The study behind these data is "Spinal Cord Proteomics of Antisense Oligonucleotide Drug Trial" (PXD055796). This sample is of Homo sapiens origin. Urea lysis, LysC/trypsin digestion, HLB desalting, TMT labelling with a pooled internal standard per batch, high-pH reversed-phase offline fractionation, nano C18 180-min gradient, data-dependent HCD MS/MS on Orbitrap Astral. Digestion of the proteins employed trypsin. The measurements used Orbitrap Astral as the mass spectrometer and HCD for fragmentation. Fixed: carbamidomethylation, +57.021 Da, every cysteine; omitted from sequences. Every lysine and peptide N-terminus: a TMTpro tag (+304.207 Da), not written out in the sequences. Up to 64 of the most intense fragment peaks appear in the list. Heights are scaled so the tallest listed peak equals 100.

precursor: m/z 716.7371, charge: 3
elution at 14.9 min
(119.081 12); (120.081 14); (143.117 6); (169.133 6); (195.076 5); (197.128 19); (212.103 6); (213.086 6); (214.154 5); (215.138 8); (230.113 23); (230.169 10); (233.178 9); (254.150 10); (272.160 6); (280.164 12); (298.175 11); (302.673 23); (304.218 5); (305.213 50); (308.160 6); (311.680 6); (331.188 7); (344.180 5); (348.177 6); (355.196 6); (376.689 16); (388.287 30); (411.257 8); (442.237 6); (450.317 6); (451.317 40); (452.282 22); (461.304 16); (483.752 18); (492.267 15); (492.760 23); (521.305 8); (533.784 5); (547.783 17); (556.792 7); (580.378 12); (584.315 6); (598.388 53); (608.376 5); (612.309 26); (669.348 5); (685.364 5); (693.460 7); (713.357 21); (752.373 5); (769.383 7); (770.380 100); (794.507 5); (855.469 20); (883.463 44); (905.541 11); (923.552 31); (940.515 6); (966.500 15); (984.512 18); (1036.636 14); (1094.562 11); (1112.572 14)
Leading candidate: FCTGLTQIET[Dehydrated]LFK
Confidence: 65%
Close rivals: something else (35%)
Peak identities:
imm(F): 120.081
int. T[Dehydrated]L-CO: 169.133
int. ET[Dehydrated]-H2O: 195.076
int. T[Dehydrated]L: 197.128
int. TQ-H2O: 212.103
int. ET[Dehydrated]: 213.086
int. LT: 215.138
int. TQ: 230.113
int. TGL-H2O: 254.150
int. TGL: 272.160
tag ion: 305.213
y1: 451.317
b1: 452.282
y2-H2O: 580.378
a2: 584.315
y2: 598.388
b2: 612.309
a3: 685.364
y3-H2O: 693.460
b3: 713.357
b4-H2O: 752.373
b4: 770.380
y4: 794.507
a5: 855.469
b5: 883.463
y5-H2O: 905.541
y5: 923.552
b6-H2O: 966.500
b6: 984.512
y6: 1036.636
b7-H2O: 1094.562
b7: 1112.572